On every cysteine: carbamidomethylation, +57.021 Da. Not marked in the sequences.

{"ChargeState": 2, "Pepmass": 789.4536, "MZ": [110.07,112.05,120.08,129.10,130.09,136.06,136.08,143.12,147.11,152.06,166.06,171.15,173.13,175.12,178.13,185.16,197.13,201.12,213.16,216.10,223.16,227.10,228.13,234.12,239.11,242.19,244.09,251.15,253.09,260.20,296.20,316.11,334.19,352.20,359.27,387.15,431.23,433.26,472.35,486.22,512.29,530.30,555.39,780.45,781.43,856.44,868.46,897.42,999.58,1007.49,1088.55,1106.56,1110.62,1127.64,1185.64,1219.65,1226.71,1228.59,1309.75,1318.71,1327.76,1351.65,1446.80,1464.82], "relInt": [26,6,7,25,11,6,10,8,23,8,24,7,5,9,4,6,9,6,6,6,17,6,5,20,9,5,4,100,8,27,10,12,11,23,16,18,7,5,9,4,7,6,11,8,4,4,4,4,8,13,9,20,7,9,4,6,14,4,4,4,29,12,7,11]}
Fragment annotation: 147.11 -> y1 +K; 260.20 -> y2 +L; 359.27 -> y3 +V; 472.35 -> y4 +L; 999.58 -> y9; 1127.64 -> y10 +Q; 1226.71 -> y11 +V; 1327.76 -> y12 +T; 1464.82 -> y13 +H; 251.15 -> b2 +LH; 352.20 -> b3 +T; 1007.49 -> b9; 1106.56 -> b10 +V; 1219.65 -> b11 +L; 1318.71 -> b12 +V; 129.10 -> y1-18; 130.09 -> y1-17; 242.19 -> y2-18; 1110.62 -> y10-17; 1309.75 -> y12-18; 1446.80 -> y13-18; 334.19 -> b3-18; 433.26 -> b4-18; 1088.55 -> b10-18; 223.16 -> a2; 780.45 -> p-18^2; 173.13 -> TV-28 internal; 185.16 -> VL-28 internal; 201.12 -> TV internal; 213.16 -> VL internal; 216.10 -> DQ-28 internal; 228.13 -> VQ internal; 239.11 -> HT internal; 244.09 -> DQ internal; 110.07 -> H immonium
Match: LHTVQNADQVLVLK
Assignment confidence: 99%
PTMs: none
Precursor mass error: -0.7 ppm
Explained intensity: 67%

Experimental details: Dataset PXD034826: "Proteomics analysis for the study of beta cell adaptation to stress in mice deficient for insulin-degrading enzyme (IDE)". The sample was sourced from Mus musculus. Sample conditions: strain: NOD; material: pancreatic islets. Digestion was done with trypsin. Measurements were performed with timsTOF as the instrument. These are deconvoluted peaks, so an ion of higher charge, the precursor included, can appear at its 1+ m/z.